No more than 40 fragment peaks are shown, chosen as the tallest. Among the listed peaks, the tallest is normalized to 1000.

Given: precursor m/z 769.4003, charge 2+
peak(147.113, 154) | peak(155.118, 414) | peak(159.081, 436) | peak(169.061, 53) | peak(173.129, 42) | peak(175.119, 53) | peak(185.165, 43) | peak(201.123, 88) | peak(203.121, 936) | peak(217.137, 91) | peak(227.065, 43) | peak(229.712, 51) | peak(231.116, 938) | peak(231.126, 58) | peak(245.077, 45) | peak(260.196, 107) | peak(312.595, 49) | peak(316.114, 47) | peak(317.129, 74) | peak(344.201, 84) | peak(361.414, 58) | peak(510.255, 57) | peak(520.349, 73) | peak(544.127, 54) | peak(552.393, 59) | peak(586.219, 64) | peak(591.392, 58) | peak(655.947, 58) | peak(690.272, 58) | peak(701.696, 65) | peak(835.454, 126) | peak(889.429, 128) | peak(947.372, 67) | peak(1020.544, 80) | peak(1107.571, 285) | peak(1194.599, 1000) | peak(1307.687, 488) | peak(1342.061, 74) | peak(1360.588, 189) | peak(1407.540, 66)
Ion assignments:
147.113: y1
260.196: y2
520.349: y4
591.392: y5
835.454: y7
1020.544: y9
1107.571: y10
1194.599: y11
1307.687: y12
231.116: b2
344.201: b3
203.121: a2
173.129: internal IS-CO
201.123: internal IS
227.065: internal ED-H2O
245.077: internal ED
316.114: internal AED
Peptide: VMISSNAEDAFLIK - 99%
Mods: none | Precursor error: +0.2 ppm | Intensity explained: 66% | Bond coverage: 9 of 13 | Source protein: DNA-directed RNA polymerase III subunit RPC2 (Polr3b, P59470) | Observed mass: 1536.786 Da | Order not shown by the fragments: V1-M2, N6-A7, E8-D9, F11-L12

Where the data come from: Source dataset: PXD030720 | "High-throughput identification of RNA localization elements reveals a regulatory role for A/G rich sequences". Source species: Mus musculus. Desthiobiotinylated in vitro transcribed RNA probes on streptavidin beads incubated with differentiated CAD or N2a cell lysate; eluates TCA-precipitated, microwave-assisted trypsin digestion; nanoAcquity UPLC with Q Exactive, HCD; MaxQuant label-free. Conditions of this sample: material: RNA pull-down eluate from differentiated neuronal cell lysate; extract: desthiobiotinylated RNA affinity purification. Proteins were digested with trypsin. Instrument for these spectra: Q Exactive HF. Peaks come from MaxQuant's processed lists, in which most multiply charged fragments are given as 1+.